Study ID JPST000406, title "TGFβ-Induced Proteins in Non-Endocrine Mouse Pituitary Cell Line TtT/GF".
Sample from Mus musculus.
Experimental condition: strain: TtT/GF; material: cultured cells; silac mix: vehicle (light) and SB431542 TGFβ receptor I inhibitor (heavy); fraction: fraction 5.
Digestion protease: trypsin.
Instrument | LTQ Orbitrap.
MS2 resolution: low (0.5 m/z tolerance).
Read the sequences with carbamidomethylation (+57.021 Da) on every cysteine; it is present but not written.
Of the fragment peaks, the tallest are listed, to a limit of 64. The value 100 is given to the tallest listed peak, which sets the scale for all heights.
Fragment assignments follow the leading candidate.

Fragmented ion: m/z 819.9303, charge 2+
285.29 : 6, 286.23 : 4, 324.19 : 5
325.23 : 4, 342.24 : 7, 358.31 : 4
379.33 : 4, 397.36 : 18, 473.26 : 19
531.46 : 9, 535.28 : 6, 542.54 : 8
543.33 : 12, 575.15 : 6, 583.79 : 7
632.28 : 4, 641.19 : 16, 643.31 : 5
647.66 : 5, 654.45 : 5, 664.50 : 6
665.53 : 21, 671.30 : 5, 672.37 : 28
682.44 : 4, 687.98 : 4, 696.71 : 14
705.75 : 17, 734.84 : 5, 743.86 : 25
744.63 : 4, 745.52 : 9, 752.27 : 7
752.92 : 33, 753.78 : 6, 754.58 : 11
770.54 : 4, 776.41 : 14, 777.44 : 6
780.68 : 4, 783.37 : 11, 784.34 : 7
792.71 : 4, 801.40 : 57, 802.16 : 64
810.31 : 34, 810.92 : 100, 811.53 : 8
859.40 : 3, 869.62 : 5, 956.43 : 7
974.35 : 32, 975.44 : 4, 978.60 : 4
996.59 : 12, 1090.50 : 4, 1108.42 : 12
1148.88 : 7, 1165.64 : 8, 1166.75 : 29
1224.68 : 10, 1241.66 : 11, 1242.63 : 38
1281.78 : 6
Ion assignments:
ion	m/z
y3	397.36
y4	531.46
y5	665.53
y6	780.68
y8	996.59
y10	1166.75
y11	1281.78
y13^2	754.58
b3	358.31
b4	473.26
b6	643.31
b8	859.40
b9	974.35
b10	1108.42
b11	1242.63
b13^2	743.86
y3-H2O	379.33
y8-H2O	978.60
y13-H2O^2	745.52
b9-H2O	956.43
b10-H2O	1090.50
b11-H2O	1224.68
p-H2O^2	810.92
b9 iso1	975.44
Candidates:
1. MPEDGLSEDK[Label:13C(6)]K[Label:13C(6)]PFK[Label:13C(6)] [99%]
Molecular formula: C53[13C]18H113N17O24S | Calculated monoisotopic mass: 1637.8469 Da | Precursor mass error: -0.5 ppm | Backbone bonds with an ion: 9 of 13 | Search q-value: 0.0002 | Precursor neutral mass: 1637.846 Da